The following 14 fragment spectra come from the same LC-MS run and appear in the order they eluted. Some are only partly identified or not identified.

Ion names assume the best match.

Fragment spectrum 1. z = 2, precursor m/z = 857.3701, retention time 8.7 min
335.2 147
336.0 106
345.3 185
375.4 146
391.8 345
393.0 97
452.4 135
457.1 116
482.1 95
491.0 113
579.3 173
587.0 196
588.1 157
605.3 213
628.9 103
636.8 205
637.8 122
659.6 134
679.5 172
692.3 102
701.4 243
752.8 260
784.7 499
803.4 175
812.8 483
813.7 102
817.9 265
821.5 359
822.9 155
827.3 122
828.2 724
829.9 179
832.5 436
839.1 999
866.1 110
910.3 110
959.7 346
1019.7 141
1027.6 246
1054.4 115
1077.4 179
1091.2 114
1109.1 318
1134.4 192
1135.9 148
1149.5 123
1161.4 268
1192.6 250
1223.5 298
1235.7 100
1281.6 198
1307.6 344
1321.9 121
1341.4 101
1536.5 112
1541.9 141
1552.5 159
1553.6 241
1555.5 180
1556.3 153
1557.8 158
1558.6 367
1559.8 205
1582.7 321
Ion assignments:
y10: 1109.1
y12 +GD: 1281.6
b4: 605.3
b5 +S: 692.3
b9: 1077.4
b10 +D: 1192.6
b11 +D: 1307.6
Rank 1: [TMTpro]-AGGDSGNVDDDCER (confidence 50%)

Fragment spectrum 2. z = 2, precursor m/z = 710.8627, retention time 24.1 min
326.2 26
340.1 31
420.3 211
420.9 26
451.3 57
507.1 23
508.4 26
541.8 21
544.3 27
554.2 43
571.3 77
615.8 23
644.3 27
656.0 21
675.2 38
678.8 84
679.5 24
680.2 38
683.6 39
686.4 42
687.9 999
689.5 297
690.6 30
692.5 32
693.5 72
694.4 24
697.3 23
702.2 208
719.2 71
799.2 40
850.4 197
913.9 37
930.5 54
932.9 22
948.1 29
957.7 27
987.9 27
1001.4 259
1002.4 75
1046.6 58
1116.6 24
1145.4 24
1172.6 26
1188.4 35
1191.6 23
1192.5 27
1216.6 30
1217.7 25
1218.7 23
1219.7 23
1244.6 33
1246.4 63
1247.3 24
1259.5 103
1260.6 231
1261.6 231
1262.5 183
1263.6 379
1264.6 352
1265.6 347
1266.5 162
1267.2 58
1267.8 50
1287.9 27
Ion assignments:
y5: 571.3
y9: 1001.4
b1 +[TMTpro]-D: 420.3
b4 +ANN: 719.2
b5 +M: 850.4
b7 +PV: 1046.6
b9 +T[Formyl]A: 1246.4
y5-NH3: 554.2
y9 M+1: 1002.4
b9 M+1: 1247.3
Rank 1: [TMTpro]-DANNMPVT[Formyl]AR (confidence 85%)
Modifications: a TMTpro tag on the N-terminus and formylation on T8; Precursor error: +0.5 ppm

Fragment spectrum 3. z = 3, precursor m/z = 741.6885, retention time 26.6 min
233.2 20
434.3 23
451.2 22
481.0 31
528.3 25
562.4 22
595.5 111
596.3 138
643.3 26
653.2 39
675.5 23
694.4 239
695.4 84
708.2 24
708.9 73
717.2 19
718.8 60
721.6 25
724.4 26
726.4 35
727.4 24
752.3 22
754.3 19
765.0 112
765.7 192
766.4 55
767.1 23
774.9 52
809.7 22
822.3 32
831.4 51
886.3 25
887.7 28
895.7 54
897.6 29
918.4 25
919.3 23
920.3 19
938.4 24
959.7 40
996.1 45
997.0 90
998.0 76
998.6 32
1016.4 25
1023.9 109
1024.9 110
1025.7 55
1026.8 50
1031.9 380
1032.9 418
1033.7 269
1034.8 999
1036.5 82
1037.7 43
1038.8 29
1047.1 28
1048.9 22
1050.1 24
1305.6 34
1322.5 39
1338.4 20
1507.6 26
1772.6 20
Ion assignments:
y1 +K[TMTpro]: 451.2
y4 +GGE: 694.4
y6 +ED: 938.4
y8++ +TE[Cation:Na]: 595.5
y9 +D: 1305.6
y9++: 653.2
y11++ +NE: 774.9
y12++ +I: 831.4
y13++ +Q: 895.7
b3 +[TMTpro]-EQI: 675.5
b5 +NE: 918.4
b8++ +DTE[Cation:Na]: 643.3
b10++ +ED: 765.0
y10-H2O++: 708.9
b6-NH3: 1016.4
y4 M+1: 695.4
Rank 1: [TMTpro]-EQINEDTEEDGGEK[TMTpro] + a sodium ion in place of a proton (+21.982 Da) (site open) (confidence 90%)

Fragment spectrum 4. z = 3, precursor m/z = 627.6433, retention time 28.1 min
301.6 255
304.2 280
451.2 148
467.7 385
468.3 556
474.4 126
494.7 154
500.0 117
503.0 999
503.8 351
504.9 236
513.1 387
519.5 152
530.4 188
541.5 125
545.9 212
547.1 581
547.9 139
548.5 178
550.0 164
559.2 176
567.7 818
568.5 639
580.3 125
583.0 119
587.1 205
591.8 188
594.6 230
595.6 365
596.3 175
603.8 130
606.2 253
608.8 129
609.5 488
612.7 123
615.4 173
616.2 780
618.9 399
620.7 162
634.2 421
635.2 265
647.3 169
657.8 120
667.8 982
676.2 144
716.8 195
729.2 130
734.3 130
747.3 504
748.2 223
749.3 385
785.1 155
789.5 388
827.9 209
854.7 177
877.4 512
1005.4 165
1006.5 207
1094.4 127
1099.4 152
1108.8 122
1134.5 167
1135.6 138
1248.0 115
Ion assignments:
y2 +ER: 304.2
y4 +NE: 547.1
y5 +S: 634.2
y6 +L: 747.3
y8++ +AE: 474.4
b4: 749.3
b5 +Q: 877.4
b7 +GA: 1005.4
b8 +E: 1134.5
b8++: 567.7
b10++ +LS: 667.8
b12++ +NE: 789.5
b9-H2O++: 615.4
b7++ or y9++: 503.0
y6 M+1: 748.2
b8 M+1: 1135.6
Rank 1: [TMTpro]-S[Formyl]VTEQGAELSNEER (confidence 60%) / [TMTpro]-SVT[Formyl]EQGAELSNEER (confidence 30%)

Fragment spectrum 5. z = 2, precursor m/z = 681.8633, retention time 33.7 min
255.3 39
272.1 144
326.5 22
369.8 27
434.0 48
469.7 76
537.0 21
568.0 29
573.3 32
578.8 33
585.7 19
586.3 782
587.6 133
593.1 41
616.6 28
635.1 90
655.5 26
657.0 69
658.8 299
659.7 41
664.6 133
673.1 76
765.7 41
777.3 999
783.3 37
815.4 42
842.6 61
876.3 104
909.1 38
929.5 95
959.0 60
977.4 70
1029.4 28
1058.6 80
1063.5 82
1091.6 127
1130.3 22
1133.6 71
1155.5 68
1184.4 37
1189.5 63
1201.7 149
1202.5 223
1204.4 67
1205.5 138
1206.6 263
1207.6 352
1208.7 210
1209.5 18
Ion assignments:
y2 +PR: 272.1
y5 +VTN: 586.3
y8 +S[Formyl]LD: 929.5
b4: 777.3
b5 +V: 876.3
b6 +T: 977.4
b7 +N: 1091.6
a7: 1063.5
Rank 1: [TMTpro]-ES[Formyl]LDVTNPR (confidence 55%)

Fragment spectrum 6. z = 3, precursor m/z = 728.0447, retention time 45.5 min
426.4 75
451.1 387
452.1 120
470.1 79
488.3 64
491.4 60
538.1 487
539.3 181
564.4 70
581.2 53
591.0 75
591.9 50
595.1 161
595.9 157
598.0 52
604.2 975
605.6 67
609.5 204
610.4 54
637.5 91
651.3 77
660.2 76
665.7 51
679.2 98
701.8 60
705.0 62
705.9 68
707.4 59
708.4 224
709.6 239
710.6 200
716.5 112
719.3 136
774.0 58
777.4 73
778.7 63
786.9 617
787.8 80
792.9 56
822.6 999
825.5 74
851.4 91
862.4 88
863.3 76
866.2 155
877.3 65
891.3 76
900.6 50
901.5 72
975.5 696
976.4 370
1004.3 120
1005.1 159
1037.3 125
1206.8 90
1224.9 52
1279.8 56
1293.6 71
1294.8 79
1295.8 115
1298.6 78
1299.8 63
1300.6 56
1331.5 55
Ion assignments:
y1 +K[TMTpro]: 451.1
y2 +S: 538.1
y5 +NQA: 851.4
y8++ +PEE: 604.2
y9++ +L: 660.2
b5: 862.4
b6 +L: 975.5
b9++ +PEE: 665.7
b11++ +NQ: 786.9
b12++ +A: 822.6
b13++ +S: 866.2
y4-H2O: 719.3
y1 M+1: 452.1
y2 M+1: 539.3
b6 M+1: 976.4
Rank 1: [TMTpro]-TDDPELPEENQASK[TMTpro] selected as M+1 (confidence 90%)
Modifications: a TMTpro tag on the N-terminus and a TMTpro tag on K14

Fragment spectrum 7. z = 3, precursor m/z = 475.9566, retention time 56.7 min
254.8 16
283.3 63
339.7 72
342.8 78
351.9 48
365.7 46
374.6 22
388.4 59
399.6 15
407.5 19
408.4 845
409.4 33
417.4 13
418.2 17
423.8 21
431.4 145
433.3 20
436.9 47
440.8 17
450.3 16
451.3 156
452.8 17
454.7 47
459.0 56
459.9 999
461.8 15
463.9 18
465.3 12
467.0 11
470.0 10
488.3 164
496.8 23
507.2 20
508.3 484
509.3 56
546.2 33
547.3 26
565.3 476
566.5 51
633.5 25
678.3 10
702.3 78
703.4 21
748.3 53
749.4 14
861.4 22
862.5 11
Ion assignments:
y1 +K[TMTpro]: 451.3
y2 +G: 508.3
y3 +G: 565.3
y3++: 283.3
y4++ +L: 339.7
b2 +[TMTpro]-IQ: 546.2
b4 +SS[Formyl]: 748.3
b4++: 374.6
b5 +L: 861.4
b5++: 431.4
b6++ +G: 459.9
b7++ +G: 488.3
y1-H2O: 433.3
b4-H2O++: 365.7
y2 M+1: 509.3
y3 M+1: 566.5
b4 M+1: 749.4
b5 M+1: 862.5
Rank 1: [TMTpro]-IQSS[Formyl]LGGK[TMTpro] (confidence 75%) / [TMTpro]-IQS[Formyl]SLGGK[TMTpro] (confidence 15%)

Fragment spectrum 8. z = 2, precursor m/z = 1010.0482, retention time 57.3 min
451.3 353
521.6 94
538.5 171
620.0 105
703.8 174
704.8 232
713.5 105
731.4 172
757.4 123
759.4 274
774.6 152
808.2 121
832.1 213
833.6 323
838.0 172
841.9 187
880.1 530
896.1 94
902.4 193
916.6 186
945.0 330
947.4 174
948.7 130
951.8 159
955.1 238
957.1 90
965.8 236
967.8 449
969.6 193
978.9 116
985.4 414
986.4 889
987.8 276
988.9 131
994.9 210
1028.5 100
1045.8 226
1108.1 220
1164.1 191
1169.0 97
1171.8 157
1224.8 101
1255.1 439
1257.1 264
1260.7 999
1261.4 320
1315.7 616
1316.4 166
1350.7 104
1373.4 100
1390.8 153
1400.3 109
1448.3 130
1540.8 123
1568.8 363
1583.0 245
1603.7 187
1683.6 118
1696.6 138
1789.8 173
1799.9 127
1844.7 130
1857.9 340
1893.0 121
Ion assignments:
y1 +K[TMTpro]: 451.3
y5: 833.6
y9: 1260.7
b4: 759.4
b6 +PE: 985.4
b9 +SNE: 1315.7
b12 +GPV: 1568.8
a4: 731.4
Rank 1: [TMTpro]-S[Formyl]EPIPESNEGPVK[TMTpro] (confidence 75%)

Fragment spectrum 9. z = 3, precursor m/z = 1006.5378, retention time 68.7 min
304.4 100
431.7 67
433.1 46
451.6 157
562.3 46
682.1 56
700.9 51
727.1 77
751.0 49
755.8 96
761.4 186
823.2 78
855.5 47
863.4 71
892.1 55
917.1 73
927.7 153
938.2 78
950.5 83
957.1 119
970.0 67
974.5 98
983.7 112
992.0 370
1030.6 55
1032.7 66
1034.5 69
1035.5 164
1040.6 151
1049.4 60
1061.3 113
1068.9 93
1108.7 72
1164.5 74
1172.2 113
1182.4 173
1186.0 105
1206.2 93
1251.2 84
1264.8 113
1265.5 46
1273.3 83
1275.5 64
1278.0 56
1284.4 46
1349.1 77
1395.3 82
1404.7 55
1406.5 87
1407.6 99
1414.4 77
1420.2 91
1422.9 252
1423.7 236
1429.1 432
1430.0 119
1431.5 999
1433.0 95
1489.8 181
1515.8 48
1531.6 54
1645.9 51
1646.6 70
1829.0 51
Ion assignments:
y1 +K[TMTpro]: 451.6
y8: 1264.8
y10 +PQ: 1489.8
y11 +R: 1645.9
y13++ +HA: 927.7
y14++ +E: 992.0
b2 +[TMTpro]-QT[Formyl]: 562.3
b6: 1035.5
b7 +E: 1164.5
y15-H2O++: 1040.6
b10-H2O++: 755.8
Rank 1: [TMTpro]-QT[Formyl]MQVDEHARPQTTLEQLQK[TMTpro] (confidence 85%)
Modifications: a TMTpro tag on the N-terminus, formylation on T2 and a TMTpro tag on K20; Precursor error: +0.6 ppm

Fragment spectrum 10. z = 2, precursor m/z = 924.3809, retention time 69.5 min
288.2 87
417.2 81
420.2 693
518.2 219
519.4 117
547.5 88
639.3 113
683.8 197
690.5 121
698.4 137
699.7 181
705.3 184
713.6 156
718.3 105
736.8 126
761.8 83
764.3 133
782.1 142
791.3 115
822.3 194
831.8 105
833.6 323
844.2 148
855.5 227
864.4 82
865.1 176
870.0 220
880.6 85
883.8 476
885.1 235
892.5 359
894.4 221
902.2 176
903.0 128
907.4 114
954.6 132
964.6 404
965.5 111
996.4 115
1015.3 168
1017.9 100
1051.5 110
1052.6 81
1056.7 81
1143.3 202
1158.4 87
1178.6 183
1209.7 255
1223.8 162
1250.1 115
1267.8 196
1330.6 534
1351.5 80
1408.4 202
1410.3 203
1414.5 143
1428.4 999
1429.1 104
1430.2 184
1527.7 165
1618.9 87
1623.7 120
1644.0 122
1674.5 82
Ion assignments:
y8: 639.3
y12: 1015.3
y14 +GA: 1143.3
y17 +PGM: 1428.4
b1 +[TMTpro]-D: 420.2
b4 +PGM: 705.3
b6 +GA: 833.6
b7 +M: 964.6
b10 +GGM: 1209.7
b14: 1527.7
b16-H2O: 1623.7
b7 M+1: 965.5
Rank 1: [TMTpro]-DPGMGAMGGMGGGM[Oxidation]GGGM (confidence 75%)

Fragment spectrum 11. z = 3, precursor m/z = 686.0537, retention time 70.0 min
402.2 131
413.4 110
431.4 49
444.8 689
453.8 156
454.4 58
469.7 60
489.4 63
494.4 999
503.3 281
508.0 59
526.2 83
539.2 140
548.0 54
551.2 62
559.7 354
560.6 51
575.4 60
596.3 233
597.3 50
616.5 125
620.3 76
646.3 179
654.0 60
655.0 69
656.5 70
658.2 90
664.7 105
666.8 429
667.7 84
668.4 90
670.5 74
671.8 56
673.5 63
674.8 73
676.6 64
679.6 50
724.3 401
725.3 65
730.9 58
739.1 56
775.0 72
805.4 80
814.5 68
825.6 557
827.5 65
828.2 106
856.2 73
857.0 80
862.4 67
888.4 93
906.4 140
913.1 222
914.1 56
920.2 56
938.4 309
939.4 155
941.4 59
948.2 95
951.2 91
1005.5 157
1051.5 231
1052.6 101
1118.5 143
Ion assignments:
y4: 402.2
y5 +H: 539.2
y6 +G: 596.3
y8 +GA: 724.3
y9++ +T: 413.4
y10 +I: 938.4
y10++: 469.7
y11 +L: 1051.5
y11++: 526.2
b3 +[TMTpro]-S[Formyl]VT: 620.3
b5 +GQ: 805.4
b6 +T: 906.4
b7 +V: 1005.5
b7++: 503.3
b8 +L: 1118.5
b8++: 559.7
b9++ +I: 616.5
b10++ +T: 666.8
b12++ +GA: 730.9
b14++ +GH: 828.2
b16++ +GI: 913.1
b17++ +G: 941.4
b6-H2O: 888.4
y6 M+1: 597.3
y8 M+1: 725.3
y10 M+1: 939.4
y11 M+1: 1052.6
Rank 1: [TMTpro]-S[Formyl]VTGQTVLITGAGHGIGR (confidence 45%) / [TMTpro]-SVT[Formyl]GQTVLITGAGHGIGR (confidence 40%)

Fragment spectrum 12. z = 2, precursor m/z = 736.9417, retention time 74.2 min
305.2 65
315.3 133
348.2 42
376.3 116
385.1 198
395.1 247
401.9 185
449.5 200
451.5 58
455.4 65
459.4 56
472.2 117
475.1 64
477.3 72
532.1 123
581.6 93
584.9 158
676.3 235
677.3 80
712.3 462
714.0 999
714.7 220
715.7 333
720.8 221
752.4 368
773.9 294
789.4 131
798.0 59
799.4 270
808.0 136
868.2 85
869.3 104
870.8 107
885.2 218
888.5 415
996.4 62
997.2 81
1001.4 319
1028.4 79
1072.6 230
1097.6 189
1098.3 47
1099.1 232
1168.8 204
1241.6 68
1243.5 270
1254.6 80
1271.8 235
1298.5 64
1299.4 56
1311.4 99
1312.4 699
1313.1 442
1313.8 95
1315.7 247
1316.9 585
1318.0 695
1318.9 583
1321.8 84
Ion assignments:
y4: 472.2
y9: 996.4
y10 +T: 1097.6
b1 +[TMTpro]-A: 376.3
b2 +T: 477.3
b4 +QA: 676.3
b5 +L: 789.4
b6 +V: 888.5
b7 +L: 1001.4
b8 +A: 1072.6
b2-H2O: 459.4
a1: 348.2
b4 M+1: 677.3
Rank 1: [TMTpro]-ATQALVLAPT[Formyl]R (confidence 85%)
Modifications: a TMTpro tag on the N-terminus and formylation on T10; Precursor error: +0.4 ppm

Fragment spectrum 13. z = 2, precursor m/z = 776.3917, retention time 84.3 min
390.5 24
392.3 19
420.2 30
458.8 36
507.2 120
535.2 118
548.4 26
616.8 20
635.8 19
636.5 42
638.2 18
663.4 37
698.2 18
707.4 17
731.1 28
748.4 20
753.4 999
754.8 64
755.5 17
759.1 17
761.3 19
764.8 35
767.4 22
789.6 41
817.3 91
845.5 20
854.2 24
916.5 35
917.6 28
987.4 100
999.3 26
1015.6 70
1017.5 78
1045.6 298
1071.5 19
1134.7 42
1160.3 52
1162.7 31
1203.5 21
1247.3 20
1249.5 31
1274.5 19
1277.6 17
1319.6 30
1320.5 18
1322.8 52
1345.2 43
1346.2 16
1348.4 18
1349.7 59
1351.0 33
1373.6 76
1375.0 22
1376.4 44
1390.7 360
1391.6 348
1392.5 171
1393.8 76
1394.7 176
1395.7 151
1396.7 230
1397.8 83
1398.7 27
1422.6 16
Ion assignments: none
Rank 1: unknown

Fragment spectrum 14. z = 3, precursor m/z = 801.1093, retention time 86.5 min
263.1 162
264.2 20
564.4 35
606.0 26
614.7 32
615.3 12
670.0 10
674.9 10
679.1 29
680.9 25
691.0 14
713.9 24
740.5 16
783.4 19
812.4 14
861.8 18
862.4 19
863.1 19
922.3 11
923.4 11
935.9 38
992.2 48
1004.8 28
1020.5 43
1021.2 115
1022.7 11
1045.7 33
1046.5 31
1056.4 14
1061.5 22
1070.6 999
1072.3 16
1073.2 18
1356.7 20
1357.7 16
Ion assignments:
y2 +PF: 263.1
y10: 1045.7
b7++: 564.4
b8++ +T: 614.7
b9 +Q: 1356.7
b9++: 679.1
b14++: 935.9
b15++ +L: 992.2
b16++ +G: 1020.5
b17++ +V: 1070.6
b9 M+1: 1357.7
Rank 1: [TMTpro]-YVNLEGFTQPVAVFLGVPF (confidence 60%)

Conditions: The sample was prepared from Mus musculus. A TMTpro 16-plex reference sample built from liver proteomes of eight genetically divergent mouse strains serves as a standard to measure reporter-ion interference, using peptides carrying strain-specific missense variants. The same mixed standard was injected in triplicate with three acquisition methods (high-resolution MS2, SPS-MS3, real-time-search MS3), each with and without FAIMS ion mobility. Mouse liver proteins digested with trypsin, peptides labelled with TMTpro 16-plex, pooled 1:1 across channels, C18 SPE; Orbitrap Eclipse LC-MS with hrMS2, SPS-MS3 or RTS-MS3 acquisition, with or without FAIMS. The sample: material: liver; mixed channels: liver from 8 mouse strains (129S1/SvImJ, A/J, C57BL/6J, CAST/EiJ, NOD/ShiLtJ, NZO/HlLtJ, PWK/PhJ, WSB/EiJ). Proteins were cut into peptides with trypsin. Instrument and fragmentation method: Orbitrap Eclipse, CID. The fragment scans are low resolution (about ±0.5 m/z).